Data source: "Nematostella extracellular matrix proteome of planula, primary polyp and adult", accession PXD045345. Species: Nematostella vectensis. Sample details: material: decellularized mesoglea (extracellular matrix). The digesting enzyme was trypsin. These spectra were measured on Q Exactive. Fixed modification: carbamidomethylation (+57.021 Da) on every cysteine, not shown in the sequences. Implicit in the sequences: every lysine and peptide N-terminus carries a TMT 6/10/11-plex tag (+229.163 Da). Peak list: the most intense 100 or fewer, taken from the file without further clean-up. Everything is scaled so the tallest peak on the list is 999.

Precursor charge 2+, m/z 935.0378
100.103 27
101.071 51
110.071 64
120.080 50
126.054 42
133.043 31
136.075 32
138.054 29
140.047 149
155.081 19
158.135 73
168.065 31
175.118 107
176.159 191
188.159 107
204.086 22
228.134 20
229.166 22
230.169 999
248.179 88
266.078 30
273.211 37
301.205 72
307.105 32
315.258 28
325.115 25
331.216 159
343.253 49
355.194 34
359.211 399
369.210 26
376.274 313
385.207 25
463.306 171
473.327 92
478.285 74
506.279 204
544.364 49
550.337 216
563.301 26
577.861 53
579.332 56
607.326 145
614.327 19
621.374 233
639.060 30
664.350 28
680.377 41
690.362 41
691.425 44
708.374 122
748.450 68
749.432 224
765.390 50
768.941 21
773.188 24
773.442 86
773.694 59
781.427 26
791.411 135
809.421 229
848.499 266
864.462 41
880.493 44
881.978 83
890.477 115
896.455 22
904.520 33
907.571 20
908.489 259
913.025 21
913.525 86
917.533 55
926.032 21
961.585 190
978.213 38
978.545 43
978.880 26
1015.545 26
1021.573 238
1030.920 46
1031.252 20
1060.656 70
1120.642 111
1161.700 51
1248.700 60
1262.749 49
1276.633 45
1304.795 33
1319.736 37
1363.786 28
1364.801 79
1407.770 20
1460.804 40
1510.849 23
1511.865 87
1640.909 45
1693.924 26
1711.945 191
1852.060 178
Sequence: EFTTTVIVQASSK
Confidence: very strong, 99%
Modifications: only the fixed ones
Monoisotopic mass: 1868.0661 Da
Mass error: -2.7 ppm
Bonds covered: 12 of 12
Precursor neutral mass: 1868.061 Da
Order taken from the database: none
Annotation:
  101.071 immonium Q
  120.080 immonium F
  228.134 internal VQ
  230.169 intact tag
  331.216 a_1
  359.211 b_1
  376.274 y_1
  463.306 y_2
  478.285 a_2
  506.279 b_2
  550.337 y_3
  579.332 a_3
  607.326 b_3
  621.374 y_4
  680.377 a_4
  690.362 b_4-H2O
  708.374 b_4
  749.432 y_5
  781.427 a_5
  791.411 b_5-H2O
  809.421 b_5
  848.499 y_6
  880.493 a_6
  890.477 b_6-H2O
  908.489 b_6
  926.032 precursor-H2O++
  961.585 y_7
  1021.573 b_7
  1060.656 y_8
  1120.642 b_8
  1161.700 y_9
  1248.700 b_9
  1262.749 y_10
  1319.736 b_10
  1363.786 y_11
  1510.849 y_12